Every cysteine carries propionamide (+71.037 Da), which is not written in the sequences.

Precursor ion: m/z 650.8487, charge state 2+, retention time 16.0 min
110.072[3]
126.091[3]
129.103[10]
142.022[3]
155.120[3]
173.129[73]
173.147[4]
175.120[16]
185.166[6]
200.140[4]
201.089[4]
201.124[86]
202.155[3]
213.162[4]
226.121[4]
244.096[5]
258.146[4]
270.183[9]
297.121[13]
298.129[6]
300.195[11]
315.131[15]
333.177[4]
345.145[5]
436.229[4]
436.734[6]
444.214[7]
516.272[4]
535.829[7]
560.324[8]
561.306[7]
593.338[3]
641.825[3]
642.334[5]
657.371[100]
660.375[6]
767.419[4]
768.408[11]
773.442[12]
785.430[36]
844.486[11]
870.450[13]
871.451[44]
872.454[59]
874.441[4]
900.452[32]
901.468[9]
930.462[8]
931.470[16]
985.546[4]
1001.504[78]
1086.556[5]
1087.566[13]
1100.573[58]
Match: TVVTDQPGSLQR
Probability: 99%
Modifications: none
Elemental formula: C54H93N17O20
Monoisotopic mass: 1299.6783 Da
Error: +3.5 ppm
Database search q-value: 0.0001
Peak assignments:
657.371,y6
201.124,b2
1001.504,y9
173.129,a2
1100.573,y10
785.430,y7
900.452,y8
175.120,y1
300.195,b3
768.408,y7-NH3
560.324,y5
444.214,int. VTDQ
244.096,int. DQ
345.145,int. TDQ
642.334,p-NH3(2+)
767.419,y7-H2O
226.121,int. QP
516.272,b5
258.146,int. GSL

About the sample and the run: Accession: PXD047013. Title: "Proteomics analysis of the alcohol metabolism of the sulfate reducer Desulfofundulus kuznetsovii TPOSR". In terms of species, the sample is from Desulfofundulus sp. TPOSR. Recorded for this sample: strain: TPOSR (DSM 110707); genome: GCF_011393055.1; material: cells; treatment: lactate (20 mM) as electron donor; time: mid-exponential phase. The proteins had been digested by trypsin. The instrument in this experiment was Orbitrap Exploris 480; ions were fragmented by HCD.